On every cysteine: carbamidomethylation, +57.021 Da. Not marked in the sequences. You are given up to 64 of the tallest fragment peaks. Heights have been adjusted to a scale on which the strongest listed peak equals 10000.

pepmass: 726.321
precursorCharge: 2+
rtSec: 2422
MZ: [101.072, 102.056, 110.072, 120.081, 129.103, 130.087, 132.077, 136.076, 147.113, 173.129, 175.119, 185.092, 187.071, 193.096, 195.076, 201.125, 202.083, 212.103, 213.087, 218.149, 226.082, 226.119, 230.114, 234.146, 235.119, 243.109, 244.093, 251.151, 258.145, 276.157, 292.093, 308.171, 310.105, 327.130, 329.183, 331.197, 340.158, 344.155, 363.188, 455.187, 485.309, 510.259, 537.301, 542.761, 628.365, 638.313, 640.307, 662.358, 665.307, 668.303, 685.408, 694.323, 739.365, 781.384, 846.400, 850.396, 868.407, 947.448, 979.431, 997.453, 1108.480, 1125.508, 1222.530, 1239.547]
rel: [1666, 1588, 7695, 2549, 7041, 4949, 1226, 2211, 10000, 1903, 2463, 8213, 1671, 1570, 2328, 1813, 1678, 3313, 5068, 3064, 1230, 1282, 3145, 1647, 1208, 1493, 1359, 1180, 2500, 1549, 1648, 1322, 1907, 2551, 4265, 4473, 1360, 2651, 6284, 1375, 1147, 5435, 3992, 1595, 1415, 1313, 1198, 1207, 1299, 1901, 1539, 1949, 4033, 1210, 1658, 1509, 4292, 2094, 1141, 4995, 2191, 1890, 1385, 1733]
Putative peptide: DPNQEETQFSEK
Probability: 99%
Calculated monoisotopic mass: 1450.6212 Da; Backbone bonds with an ion: 10 of 11; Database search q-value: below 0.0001; Protein: Putative endoplasmic reticulum metallopeptidase 1-B (C44B7.11, Q18600); Protein positions: 69-80; Protein's organism: Caenorhabditis elegans; Observed mass: 1450.627 Da; Order not shown by the fragments: D1-P2
Peaks accounted for: immonium Q at 101.072 | immonium E at 102.056 | immonium F at 120.081 | y1-H2O at 129.103 | y1-NH3 at 130.087 | y1 at 147.113 | a2 at 185.092 | b2-H2O at 195.076 | internal-PN at 212.103 | b2 at 213.087 | internal-TQ at 230.114 | internal-NQ at 243.109 | y2-H2O at 258.145 | y2 at 276.157 | b3-NH3 at 310.105 | b3 at 327.130 | y3 at 363.188 | b4 at 455.187 | y4 at 510.259 | y5 at 638.313 | y6 at 739.365 | y7-H2O at 850.396 | y7 at 868.407 | y8-H2O at 979.431 | y8 at 997.453 | y9-NH3 at 1108.480 | y9 at 1125.508 | y10-NH3 at 1222.530 | y10 at 1239.547

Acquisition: The study's record names Caenorhabditis elegans and Homo sapiens. Proteins were cut into peptides with trypsin. The instrument was Q Exactive HF, and the fragmentation method was HCD.